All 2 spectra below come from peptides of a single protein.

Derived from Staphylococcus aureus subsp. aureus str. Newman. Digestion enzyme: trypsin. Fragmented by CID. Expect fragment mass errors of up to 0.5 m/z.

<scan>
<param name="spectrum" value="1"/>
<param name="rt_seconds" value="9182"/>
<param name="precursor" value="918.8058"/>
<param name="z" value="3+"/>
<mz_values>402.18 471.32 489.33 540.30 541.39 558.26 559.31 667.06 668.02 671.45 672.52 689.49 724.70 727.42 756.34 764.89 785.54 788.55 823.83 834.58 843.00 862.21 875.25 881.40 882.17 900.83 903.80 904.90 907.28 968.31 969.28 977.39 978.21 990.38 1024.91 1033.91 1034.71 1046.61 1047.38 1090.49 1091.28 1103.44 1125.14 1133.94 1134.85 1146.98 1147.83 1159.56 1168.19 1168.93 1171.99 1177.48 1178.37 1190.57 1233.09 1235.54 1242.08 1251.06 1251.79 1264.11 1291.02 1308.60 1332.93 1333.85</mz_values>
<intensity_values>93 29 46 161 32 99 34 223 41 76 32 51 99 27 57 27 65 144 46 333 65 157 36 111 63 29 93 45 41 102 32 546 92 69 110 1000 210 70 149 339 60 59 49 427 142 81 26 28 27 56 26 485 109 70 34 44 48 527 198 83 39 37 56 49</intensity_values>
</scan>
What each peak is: 667.06 y11²⁺ | 724.70 y12²⁺ +D | 862.21 y14²⁺ +FK | 977.39 y16²⁺ +ET | 1033.91 y17²⁺ +L | 1090.49 y18²⁺ +I | 1133.94 y19²⁺ +S | 1177.48 y20²⁺ +S | 1251.06 y21²⁺ +F | 834.58 y21³⁺ | 402.18 b3 +(+26.02)-IDF | 489.33 b4 +S | 471.32 b4-H2O | 558.26 b5-H2O | 788.55 y6 or y13²⁺ | 559.31 b5-H2O iso1
Match: (+26.02)-IDFSSILETFKDSLSQEQEVTRR
Conf.: fairly confident, 85%
Not ruled out: none found

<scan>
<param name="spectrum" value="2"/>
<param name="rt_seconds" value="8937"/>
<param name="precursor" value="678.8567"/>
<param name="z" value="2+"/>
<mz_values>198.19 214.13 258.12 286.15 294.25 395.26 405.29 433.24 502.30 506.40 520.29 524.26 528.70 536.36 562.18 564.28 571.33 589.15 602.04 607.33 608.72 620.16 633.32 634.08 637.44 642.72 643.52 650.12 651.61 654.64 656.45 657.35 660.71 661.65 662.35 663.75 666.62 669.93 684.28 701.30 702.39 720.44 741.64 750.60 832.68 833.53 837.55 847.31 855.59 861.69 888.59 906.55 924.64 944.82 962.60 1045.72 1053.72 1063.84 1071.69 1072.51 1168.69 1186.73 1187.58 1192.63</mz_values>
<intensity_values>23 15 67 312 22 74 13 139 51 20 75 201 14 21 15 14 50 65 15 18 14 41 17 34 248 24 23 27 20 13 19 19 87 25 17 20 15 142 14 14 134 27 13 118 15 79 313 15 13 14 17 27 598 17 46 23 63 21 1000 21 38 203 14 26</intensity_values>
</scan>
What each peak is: 294.25 y2 +FK | 395.26 y3 +T | 524.26 y4 +E | 637.44 y5 +L | 750.60 y6 +I | 837.55 y7 +S | 924.64 y8 +S | 1071.69 y9 +F | 536.36 y9²⁺ | 1186.73 y10 +D | 286.15 b2 +(+57.02)-ID | 433.24 b3 +F | 520.29 b4 +S | 607.33 b5 +S | 720.44 b6 +I | 833.53 b7 +L | 962.60 b8 +E | 906.55 y8-H2O | 1053.72 y9-H2O | 1168.69 y10-H2O | 502.30 b4-H2O | 702.39 b6-H2O | 1045.72 b9-H2O | 1192.63 b10-H2O | 258.12 a2 | 669.93 p-H2O²⁺ | 1072.51 y9 iso1 | 1187.58 y10 iso1
Match: (+57.02)-IDFSSILETFK
Conf.: fairly confident, 85%
Not ruled out: none found

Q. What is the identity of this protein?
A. Bacterial non-heme ferritin (ftnA, Q99SZ3).

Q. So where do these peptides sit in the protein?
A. IDFSSILETFK (78-88), IDFSSILETFKDSLSQEQEVTRR (78-100).

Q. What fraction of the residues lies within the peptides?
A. Coverage by residue: 23 of 166 (14%).